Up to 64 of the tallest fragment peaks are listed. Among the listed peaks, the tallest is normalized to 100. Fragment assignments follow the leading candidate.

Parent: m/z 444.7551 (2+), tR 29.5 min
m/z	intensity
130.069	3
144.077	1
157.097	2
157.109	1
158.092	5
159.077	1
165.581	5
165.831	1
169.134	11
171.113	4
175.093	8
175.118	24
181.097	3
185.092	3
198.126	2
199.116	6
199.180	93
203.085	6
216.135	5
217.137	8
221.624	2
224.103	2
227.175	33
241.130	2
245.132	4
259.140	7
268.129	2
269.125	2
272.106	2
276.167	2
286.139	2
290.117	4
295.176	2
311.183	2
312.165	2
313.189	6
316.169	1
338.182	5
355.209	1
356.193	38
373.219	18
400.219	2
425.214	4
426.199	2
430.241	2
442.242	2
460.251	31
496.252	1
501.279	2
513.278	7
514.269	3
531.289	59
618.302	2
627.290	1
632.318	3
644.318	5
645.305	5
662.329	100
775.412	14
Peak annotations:
- int. SP-CO, 157.097
- y1-H2O, 157.109
- y1-NH3, 158.092
- int. AS, 159.077
- y1, 175.118
- int. SP, 185.092
- a2, 199.180
- int. MA, 203.085
- int. LM-CO, 217.137
- y4-H2O²⁺, 221.624
- b2, 227.175
- int. LM, 245.132
- y2-NH3, 259.140
- int. SPT-H2O, 268.129
- int. MAS-H2O, 272.106
- y2, 276.167
- int. SPT, 286.139
- int. MAS, 290.117
- int. LMA, 316.169
- y3-H2O, 355.209
- y3-NH3, 356.193
- y3, 373.219
- y4-H2O, 442.242
- y4, 460.251
- y5-H2O, 513.278
- y5, 531.289
- y6-H2O, 644.318
- y6-NH3, 645.305
- y6, 662.329
- y7, 775.412
Plausible peptides: {"LLMASPTR": "99%"}
Mods: none
Calculated monoisotopic mass: 887.4899 Da
Precursor mass error: +6.5 ppm
Share of listed intensity explained: 84%
Backbone bonds with an ion: 7 of 7
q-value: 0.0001
Protein match: Importin-4 (IPO4, Q8TEX9)
Residues: 968-975
Measured neutral mass: 887.496 Da
Order taken from the database: none

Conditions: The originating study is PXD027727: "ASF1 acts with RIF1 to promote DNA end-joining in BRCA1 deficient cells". This one is from Homo sapiens. Experimental condition: strain: HEK293T; material: cells; genotype: overexpression of SFB-tagged ASF1B; treatment: bait: SFB-ASF1B; extract: tandem affinity purification. Enzymatic digestion was performed using trypsin. The peptide ions were fragmented by HCD; the mass spectrometer was Q Exactive HF.